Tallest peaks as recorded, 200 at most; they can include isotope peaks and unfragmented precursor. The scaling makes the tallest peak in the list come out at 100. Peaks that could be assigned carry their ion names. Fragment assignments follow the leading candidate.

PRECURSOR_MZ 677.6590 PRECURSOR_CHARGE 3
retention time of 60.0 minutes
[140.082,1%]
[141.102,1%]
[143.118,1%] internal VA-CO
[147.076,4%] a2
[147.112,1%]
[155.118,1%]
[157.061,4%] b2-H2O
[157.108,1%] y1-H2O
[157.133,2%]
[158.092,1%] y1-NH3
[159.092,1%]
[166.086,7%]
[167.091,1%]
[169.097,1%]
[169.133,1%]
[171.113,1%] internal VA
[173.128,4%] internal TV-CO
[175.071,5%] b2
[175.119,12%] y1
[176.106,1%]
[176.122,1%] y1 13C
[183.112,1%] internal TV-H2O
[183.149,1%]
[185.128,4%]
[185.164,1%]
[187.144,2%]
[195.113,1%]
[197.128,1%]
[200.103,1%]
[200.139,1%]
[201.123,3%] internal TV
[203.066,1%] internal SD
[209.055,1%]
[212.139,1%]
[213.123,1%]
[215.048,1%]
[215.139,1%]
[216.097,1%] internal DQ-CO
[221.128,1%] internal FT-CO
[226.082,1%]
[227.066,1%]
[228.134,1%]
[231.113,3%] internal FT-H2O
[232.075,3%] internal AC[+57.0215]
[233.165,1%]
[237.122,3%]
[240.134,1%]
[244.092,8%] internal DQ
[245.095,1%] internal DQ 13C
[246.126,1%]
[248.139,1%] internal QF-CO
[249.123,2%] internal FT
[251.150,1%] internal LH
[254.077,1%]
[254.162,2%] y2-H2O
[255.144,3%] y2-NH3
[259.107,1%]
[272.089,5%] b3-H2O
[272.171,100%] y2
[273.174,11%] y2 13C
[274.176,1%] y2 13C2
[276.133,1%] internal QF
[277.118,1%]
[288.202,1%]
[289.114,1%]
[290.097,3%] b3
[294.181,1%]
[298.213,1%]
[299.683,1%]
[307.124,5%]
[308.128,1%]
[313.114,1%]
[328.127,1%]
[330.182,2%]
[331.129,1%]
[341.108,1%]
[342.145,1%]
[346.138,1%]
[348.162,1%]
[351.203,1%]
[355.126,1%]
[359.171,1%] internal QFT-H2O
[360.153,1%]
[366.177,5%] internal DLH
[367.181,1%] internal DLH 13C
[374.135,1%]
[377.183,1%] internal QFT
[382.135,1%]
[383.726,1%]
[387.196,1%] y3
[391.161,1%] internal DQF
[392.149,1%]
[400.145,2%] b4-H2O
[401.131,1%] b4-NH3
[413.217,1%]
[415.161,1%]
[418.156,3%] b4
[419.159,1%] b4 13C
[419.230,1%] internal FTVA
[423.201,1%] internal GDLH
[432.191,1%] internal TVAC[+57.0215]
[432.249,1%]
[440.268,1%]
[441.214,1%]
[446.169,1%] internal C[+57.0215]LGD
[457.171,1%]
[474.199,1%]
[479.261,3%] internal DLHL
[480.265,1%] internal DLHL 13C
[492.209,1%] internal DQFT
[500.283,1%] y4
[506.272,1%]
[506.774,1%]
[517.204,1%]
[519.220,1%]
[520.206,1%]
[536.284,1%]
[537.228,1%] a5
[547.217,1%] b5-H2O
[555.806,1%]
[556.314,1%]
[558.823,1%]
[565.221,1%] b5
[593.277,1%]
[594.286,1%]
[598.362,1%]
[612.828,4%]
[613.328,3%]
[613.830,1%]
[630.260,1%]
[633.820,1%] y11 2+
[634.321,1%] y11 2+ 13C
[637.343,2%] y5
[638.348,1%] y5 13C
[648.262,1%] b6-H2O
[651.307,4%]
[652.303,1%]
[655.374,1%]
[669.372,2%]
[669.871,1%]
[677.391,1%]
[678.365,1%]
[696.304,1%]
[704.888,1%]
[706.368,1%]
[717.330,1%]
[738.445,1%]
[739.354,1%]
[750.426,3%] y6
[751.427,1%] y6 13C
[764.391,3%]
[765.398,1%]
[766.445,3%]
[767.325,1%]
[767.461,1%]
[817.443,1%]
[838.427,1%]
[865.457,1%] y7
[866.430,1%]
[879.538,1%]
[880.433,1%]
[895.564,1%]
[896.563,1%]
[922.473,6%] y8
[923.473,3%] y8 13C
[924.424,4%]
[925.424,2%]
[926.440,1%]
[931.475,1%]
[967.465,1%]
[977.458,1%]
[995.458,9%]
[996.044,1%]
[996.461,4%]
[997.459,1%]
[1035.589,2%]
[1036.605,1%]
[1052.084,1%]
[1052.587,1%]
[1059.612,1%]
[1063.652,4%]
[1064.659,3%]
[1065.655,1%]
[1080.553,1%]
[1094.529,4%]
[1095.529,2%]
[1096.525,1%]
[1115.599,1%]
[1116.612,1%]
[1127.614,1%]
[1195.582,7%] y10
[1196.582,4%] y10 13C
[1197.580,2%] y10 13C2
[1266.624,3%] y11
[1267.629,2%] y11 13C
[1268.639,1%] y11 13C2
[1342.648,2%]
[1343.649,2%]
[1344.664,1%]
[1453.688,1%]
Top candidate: SSDQFTVAC[+57.0215]LGDLHLDPR
Estimated confidence: 0.99
Mods: carbamidomethylation on C9 | Error: +1.2 ppm | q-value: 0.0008 | Protein: Calcineurin-like phosphoesterase domain-containing protein (PTTT1_LOCUS41649, A0A8J9SC46) | Location: 36-53 | Measured neutral mass: 2029.955 Da

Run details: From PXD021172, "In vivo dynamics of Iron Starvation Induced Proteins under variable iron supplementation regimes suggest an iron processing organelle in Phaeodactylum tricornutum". Material from Phaeodactylum tricornutum was analysed. Recorded for this sample: material: cells. Protease for the digest: trypsin. Acquisition was done on Q Exactive Plus.